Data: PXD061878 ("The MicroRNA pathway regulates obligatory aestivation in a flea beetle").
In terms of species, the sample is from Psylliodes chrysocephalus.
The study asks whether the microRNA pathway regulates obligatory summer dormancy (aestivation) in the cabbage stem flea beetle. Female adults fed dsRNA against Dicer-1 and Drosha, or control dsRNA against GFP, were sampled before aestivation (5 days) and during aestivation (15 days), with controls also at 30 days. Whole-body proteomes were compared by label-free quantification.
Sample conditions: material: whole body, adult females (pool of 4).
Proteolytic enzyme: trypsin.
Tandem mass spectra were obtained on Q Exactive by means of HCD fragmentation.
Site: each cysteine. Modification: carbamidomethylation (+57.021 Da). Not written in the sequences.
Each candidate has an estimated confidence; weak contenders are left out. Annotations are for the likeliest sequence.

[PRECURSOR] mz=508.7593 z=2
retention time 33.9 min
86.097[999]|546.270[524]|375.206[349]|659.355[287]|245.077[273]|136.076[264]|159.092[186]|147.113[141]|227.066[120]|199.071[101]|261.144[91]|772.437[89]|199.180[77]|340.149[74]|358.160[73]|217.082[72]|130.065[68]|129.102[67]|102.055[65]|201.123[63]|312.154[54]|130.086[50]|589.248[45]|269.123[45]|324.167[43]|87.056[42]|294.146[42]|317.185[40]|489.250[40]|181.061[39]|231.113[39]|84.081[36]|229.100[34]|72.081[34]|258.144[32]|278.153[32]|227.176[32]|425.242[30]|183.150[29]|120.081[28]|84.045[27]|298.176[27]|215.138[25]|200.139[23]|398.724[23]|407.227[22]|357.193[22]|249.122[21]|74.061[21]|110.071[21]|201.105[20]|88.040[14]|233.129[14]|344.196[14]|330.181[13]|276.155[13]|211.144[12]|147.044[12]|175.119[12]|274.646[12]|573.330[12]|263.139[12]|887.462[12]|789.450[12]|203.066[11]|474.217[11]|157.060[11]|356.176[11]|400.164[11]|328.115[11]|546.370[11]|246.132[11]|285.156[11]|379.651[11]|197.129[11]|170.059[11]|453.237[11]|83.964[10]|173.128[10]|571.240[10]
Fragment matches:
y1 +K	147.113
y2 +M	278.153
y3 +P	375.206
y4 +N	489.250
y5 +G	546.270
y6 +L	659.355
y6²⁺	330.181
y7 +L	772.437
y8 +D	887.462
b2 +ED	245.077
b3 +L	358.160
y1-H2O	129.102
y1-NH3	130.086
y3-H2O	357.193
b2-H2O	227.066
b3-H2O	340.149
b4-H2O	453.237
a1	102.055
a2	217.082
int. LL-CO	199.180
int. PM-CO	201.105
int. LL	227.176
int. PM	229.100
int. GNP	269.123
int. LGN	285.156
int. GNPM	400.164
imm E-H2O	84.045
imm K-NH3	84.081
imm L/I	86.097
imm N	87.056
imm D	88.040
Proposed sequence: EDLLGNPMK (prob. 99%)
PTMs: none; Elemental formula: C43H73N11O15S; Theoretical neutral mass: 1015.5008 Da; Precursor mass error: +3.2 ppm; Matched intensity: 69%; Backbone bonds with an ion: 8 of 8; From protein: phosphoserine transaminase (PSYICH_LOCUS8318, A0A9P0G9T0); Location: 212-220